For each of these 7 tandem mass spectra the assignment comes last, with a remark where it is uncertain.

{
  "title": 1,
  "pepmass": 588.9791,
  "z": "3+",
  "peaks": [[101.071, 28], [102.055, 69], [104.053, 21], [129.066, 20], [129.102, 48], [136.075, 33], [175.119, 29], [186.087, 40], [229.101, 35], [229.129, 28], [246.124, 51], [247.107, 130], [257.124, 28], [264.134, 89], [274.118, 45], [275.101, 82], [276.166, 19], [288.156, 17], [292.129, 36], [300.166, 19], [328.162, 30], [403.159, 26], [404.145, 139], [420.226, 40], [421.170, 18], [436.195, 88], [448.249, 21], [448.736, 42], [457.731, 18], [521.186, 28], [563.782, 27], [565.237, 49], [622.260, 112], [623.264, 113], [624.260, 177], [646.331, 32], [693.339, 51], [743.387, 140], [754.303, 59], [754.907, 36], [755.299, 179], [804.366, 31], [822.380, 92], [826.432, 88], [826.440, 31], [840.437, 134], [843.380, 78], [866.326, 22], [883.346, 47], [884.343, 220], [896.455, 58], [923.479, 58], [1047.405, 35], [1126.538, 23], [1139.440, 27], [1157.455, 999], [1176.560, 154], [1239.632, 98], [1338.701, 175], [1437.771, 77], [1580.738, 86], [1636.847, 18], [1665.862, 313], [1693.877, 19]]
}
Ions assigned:
101.071,a2
102.055,E immonium
129.066,b2
175.119,y1
186.087,b3
229.129,a4
257.124,b4
300.166,a5
328.162,b5
448.736,y7++
563.782,y9++
754.907,y13++
896.455,y7
1126.538,y9
1239.632,y10
1338.701,y11
1437.771,y12
1636.847,y15
1693.877,y16
Plausible peptides:
* AGGAAVVITEPEHTKER (0.90)
PTMs: none
Precursor mass error: -0.6 ppm
Taxon: Homo sapiens

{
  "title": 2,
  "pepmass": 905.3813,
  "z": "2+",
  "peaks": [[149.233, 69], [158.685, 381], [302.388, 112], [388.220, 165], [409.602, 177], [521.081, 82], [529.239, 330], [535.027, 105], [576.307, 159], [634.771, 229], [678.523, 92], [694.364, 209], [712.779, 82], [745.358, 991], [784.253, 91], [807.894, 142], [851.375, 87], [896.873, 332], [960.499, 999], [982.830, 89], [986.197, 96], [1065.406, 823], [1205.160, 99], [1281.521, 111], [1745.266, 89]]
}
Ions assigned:
529.239,b5
745.358,y9
896.873,precursor-NH3++
1065.406,b10
1281.521,y14
Plausible peptides:
* AREGDC(+57.02)GFGDGGPSGASGR (0.60)

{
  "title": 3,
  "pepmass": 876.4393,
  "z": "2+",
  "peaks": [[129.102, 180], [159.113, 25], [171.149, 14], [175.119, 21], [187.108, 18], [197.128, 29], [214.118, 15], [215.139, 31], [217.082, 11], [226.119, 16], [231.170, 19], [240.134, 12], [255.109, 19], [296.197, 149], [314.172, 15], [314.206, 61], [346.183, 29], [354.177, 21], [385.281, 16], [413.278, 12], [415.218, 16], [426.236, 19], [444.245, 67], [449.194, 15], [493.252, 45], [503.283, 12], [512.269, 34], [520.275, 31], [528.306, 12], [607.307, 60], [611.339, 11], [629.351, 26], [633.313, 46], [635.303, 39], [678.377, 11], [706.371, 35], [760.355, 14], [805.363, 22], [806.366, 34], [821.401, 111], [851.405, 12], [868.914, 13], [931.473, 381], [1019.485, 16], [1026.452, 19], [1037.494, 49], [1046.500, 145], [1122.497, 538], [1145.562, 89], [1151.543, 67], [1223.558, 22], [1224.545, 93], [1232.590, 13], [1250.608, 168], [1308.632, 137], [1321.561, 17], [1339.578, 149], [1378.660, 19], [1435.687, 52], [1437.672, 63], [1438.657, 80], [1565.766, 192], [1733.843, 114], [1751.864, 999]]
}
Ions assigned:
159.113,a2
175.119,y1
187.108,b2
346.183,y3
426.236,b4-H2O
444.245,b4
493.252,y4
520.275,internal-VKEY
607.307,b5
678.377,a6
706.371,b6
821.401,b7
931.473,y8
1046.500,y9
1145.562,y10
1308.632,y11
1437.672,y12
1565.766,y13
1751.864,precursor
Plausible peptides:
* SVKEYVDPNNIFGNR (0.99)
PTMs: none
Precursor mass error: +0.1 ppm
Taxon: Homo sapiens

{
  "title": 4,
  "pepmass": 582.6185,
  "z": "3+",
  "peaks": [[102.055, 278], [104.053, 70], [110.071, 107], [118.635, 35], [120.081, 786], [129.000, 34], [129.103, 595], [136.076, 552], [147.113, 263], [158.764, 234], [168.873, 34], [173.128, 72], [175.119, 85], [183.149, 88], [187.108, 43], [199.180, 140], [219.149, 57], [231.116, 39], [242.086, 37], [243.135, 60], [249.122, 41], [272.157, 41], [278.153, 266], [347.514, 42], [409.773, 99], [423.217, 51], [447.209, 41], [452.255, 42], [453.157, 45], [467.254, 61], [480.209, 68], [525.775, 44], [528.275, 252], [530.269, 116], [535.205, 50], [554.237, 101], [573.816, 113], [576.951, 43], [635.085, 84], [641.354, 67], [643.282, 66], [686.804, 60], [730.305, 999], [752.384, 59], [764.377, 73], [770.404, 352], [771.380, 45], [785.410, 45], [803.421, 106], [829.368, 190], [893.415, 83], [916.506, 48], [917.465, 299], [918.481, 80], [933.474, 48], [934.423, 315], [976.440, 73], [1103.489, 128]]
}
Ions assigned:
102.055,E immonium
104.053,M immonium
120.081,F immonium
129.103,y1-H2O
136.076,Y immonium
147.113,y1
187.108,internal-VS
243.135,internal-IE
278.153,y2
453.157,internal-SYSD
480.209,y4
528.275,b5
576.951,precursor-NH3+++
641.354,b6
643.282,y5
730.305,y6
752.384,b7-H2O
770.404,b7
829.368,y7
917.465,b8
976.440,y8
Plausible peptides:
* KNEGVIEFVSYSDMK (0.99)
PTMs: none
Precursor mass error: -0.3 ppm
Taxon: Homo sapiens

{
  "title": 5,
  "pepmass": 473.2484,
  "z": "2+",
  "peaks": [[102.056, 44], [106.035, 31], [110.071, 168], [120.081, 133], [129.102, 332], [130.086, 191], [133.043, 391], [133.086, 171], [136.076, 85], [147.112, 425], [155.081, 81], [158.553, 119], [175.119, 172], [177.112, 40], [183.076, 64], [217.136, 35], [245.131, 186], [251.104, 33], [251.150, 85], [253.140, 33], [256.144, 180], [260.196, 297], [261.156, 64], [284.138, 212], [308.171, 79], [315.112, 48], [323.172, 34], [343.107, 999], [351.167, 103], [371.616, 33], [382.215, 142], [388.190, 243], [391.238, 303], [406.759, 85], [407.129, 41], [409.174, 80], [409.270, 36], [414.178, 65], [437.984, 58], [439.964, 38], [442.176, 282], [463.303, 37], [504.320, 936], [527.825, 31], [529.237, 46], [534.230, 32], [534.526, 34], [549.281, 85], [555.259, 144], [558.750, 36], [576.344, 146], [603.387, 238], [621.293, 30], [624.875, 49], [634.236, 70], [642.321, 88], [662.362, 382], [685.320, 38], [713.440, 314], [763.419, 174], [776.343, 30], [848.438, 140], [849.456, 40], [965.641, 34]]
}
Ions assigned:
129.102,y1-H2O
130.086,y1-NH3
133.043,C(cam) immonium
147.112,y1
155.081,a2
183.076,b2
217.136,internal-LM-CO
245.131,internal-LM
260.196,y2
315.112,a3
343.107,b3
382.215,y6++
391.238,y3
414.178,a4
442.176,b4
504.320,y4
555.259,b5
603.387,y5
763.419,y6
Plausible peptides:
* (-17.03)-QAC(+57.02)VLMIK (0.99)
PTMs: cyclisation to pyroglutamate on the N-terminus and carbamidomethylation on C3
Precursor mass error: -0.1 ppm
Taxon: Homo sapiens

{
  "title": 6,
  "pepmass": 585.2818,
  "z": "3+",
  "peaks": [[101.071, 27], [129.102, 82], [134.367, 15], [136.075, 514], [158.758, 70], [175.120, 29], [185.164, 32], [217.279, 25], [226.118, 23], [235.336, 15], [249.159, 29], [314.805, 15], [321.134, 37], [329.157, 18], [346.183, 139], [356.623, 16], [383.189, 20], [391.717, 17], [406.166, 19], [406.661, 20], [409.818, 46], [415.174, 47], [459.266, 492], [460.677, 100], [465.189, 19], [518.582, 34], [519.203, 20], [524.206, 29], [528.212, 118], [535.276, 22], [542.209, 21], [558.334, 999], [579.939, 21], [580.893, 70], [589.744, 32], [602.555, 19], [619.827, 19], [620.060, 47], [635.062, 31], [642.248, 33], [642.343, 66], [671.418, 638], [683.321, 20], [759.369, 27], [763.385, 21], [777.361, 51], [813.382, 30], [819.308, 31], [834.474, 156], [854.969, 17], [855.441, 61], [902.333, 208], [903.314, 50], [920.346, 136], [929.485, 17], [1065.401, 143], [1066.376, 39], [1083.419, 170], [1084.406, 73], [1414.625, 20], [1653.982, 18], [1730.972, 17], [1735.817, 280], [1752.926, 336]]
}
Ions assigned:
101.071,a1
136.075,Y immonium
175.120,y1
321.134,b6-H2O++
329.157,y3-NH3
346.183,y3
459.266,y4
460.677,b8++
542.209,b9++
558.334,y5
589.744,b10-H2O++
642.248,b6-NH3
671.418,y6
813.382,y14++
819.308,b7
834.474,y7
902.333,b8-H2O
903.314,b8-NH3
920.346,b8
1065.401,b9-H2O
1066.376,b9-NH3
1083.419,b9
Plausible peptides:
* QGDRSDC(+57.02)TYIVLNGR (0.99)
PTMs: carbamidomethylation on C7
Precursor mass error: +1.3 ppm
Taxon: Homo sapiens

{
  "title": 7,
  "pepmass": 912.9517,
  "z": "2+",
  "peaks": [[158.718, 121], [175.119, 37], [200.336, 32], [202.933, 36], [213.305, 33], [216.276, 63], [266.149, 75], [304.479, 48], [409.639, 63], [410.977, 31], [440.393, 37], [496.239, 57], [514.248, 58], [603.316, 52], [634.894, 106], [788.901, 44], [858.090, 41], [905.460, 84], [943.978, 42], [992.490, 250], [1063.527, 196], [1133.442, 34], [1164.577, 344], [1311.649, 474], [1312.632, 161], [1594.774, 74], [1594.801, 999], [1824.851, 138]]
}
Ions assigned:
175.119,y1
496.239,b5-H2O
514.248,b5
788.901,y15-H2O++
905.460,y8
992.490,y9
1063.527,y10
1164.577,y11
1311.649,y12
1594.801,y15
Plausible peptides:
* TEPSVFTASSSNSELIR (0.90)
PTMs: none
Precursor mass error: -0.7 ppm
Taxon: Homo sapiens

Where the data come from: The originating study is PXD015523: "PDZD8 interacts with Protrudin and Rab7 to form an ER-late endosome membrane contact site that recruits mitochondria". The specimen is from Homo sapiens. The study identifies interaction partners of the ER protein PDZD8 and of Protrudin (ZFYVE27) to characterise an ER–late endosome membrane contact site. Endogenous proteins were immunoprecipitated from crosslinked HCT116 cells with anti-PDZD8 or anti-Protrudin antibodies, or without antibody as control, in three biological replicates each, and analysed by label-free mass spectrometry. DSP-crosslinked HCT116 lysates; antibody pull-down on protein G magnetic beads, on-column trypsin digestion, C18 StageTips; 50 cm PepMap column, 140 min gradient, Q Exactive Plus, data-dependent top-10 HCD; MaxQuant/Andromeda peak lists. Cleaved with trypsin. Instrument for these spectra: Q Exactive Plus. Multiply charged fragments may be listed at their singly charged m/z, since the data were charge-deconvoluted.